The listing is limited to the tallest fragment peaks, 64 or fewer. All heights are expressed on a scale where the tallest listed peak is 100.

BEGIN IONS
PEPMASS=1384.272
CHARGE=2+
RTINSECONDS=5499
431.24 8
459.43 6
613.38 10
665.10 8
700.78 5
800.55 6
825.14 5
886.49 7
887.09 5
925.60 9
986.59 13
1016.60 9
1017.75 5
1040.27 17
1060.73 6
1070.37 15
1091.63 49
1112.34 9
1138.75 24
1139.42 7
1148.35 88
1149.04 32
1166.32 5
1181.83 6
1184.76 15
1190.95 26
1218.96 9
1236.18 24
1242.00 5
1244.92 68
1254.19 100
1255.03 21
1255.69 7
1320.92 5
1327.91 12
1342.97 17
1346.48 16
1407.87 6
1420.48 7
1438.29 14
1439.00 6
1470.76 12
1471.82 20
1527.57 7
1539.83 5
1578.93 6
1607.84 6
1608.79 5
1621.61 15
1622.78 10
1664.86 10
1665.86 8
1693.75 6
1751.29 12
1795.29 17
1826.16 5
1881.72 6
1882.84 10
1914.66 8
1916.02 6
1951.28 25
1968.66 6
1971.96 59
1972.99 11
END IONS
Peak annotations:
m/z 459.43: y5
m/z 665.10: b6-18
m/z 886.49: y10
m/z 986.59: y21^2+
m/z 1016.60: b9
m/z 1017.75: b9 M+1
m/z 1070.37: y12 or b21^2+
m/z 1091.63: y23^2+
m/z 1148.35: y24^2+
m/z 1254.19: y26^2+
m/z 1327.91: y27^2+
m/z 1470.76: y16
m/z 1527.57: b14
m/z 1607.84: y17
m/z 1608.79: y17 M+1
m/z 1664.86: y18
m/z 1665.86: y18 M+1
m/z 1881.72: b18
m/z 1971.96: y21
m/z 1972.99: y21 M+1
Candidate: LFPDIPIGYSGHETGIAISVAAVALGAK
ID confidence: 0.90
Mods: none; Formula: C128H203N31O37; Intensity explained: 44%; Cleavages seen: 12 of 27; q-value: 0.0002; Protein match: N-acetylneuraminate-9-phosphate synthase (NANS, Q9NR45); Protein's organism: Homo sapiens; Precursor neutral mass: 2766.529 Da; Stretches of unproven order: P3-D4, P6-I7, G8-Y9, E13-T14, G15-I18, S19-V23, A24-K28

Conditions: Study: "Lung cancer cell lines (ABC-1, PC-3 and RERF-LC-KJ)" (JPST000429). Sample species: Homo sapiens. The sample: strain: RERF-LC-KJ; material: cells; health: lung adenocarcinoma. Proteins were subjected to digestion with trypsin. Instrument used: LTQ Orbitrap. Fragmentation used: CID. Fragment masses are of low resolution, good to about 0.5 m/z.